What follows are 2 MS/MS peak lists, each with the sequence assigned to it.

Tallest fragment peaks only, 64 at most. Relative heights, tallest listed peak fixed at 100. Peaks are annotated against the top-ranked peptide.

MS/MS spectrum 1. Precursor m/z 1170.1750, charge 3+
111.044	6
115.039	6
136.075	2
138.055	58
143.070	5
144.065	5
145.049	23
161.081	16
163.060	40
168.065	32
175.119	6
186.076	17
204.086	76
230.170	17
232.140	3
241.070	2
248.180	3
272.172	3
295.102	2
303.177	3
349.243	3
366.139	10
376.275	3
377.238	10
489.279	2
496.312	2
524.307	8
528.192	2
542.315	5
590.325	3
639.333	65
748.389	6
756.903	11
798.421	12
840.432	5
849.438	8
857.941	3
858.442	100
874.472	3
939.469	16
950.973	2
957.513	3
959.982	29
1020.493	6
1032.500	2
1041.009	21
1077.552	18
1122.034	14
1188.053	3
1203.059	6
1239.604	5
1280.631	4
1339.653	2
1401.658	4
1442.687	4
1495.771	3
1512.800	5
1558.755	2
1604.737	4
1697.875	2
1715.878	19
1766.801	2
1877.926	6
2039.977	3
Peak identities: oxonium HexNAc fragment = 138.055; oxonium HexNAc fragment = 144.065; oxonium HexNAc-2H2O = 168.065; y1 = 175.119; oxonium HexNAc-H2O = 186.076; oxonium HexNAc = 204.086; cleaved tag = 230.170; y2 = 232.140; y3 = 303.177; a1 = 349.243; oxonium HexHexNAc = 366.139; b1 = 377.238; y5 = 489.279; a2 = 496.312; b2 = 524.307; oxonium Hex2HexNAc = 528.192; y6 = 590.325; b3 = 639.333; Y0(2+) = 756.903; Y1(2+) = 858.442; y9 = 874.472; Y2(2+) = 959.982; Y3(2+) = 1041.009; Y4(2+) = 1122.034; Y5(2+) = 1203.059; Y0 = 1512.800; Y1 = 1715.878
Ranking:
1) (tmt)-FFDGLNTSVAGR, glycosylated (about 1996 Da of glycan, composition uncertain) - probable, 90%

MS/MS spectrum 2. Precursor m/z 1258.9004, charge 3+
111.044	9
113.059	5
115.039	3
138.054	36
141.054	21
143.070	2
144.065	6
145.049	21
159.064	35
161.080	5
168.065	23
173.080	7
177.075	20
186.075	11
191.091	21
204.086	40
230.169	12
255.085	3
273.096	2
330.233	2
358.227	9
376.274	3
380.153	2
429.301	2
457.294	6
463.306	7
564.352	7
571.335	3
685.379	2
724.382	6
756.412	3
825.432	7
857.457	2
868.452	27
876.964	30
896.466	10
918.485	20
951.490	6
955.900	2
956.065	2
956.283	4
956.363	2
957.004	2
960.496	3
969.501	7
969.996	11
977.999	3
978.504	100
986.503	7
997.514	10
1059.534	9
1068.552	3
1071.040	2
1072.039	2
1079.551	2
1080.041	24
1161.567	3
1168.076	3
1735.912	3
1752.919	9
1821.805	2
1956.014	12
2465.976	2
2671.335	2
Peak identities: oxonium HexNAc fragment = 138.054; oxonium HexNAc fragment = 144.065; oxonium HexNAc-2H2O = 168.065; oxonium HexNAc-H2O = 186.075; oxonium HexNAc = 204.086; cleaved tag = 230.169; a1 = 330.233; b1 = 358.227; y1 = 376.274; a2 = 429.301; b2 = 457.294; y2 = 463.306; y3 = 564.352; b3 = 571.335; b4 = 685.379; y4 = 724.382; b5 = 756.412; y5 = 825.432; b6 = 857.457; Y0(2+) = 876.964; y6 = 896.466; Y1(2+) = 978.504; y7 = 997.514; y8 = 1068.552; Y2(2+) = 1080.041; Y0 = 1752.919; Y1 = 1956.014
Ranking:
1) (tmt)-QVNNATATC(cam)TSK(tmt) plus an N-glycan near 2020 Da; its composition is open, taking the precursor as the M+2 isotope peak - probable, 90%

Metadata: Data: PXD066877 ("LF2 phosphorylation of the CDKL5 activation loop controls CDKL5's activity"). Species: Chlamydomonas reinhardtii. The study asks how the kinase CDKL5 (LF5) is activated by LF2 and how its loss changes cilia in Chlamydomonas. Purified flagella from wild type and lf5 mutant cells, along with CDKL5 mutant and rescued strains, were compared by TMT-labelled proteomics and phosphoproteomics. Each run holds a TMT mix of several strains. Experimental condition: method: TMT 6-plex, Q Exactive Plus. Protein cleavage by trypsin. The fragmentation method was HCD.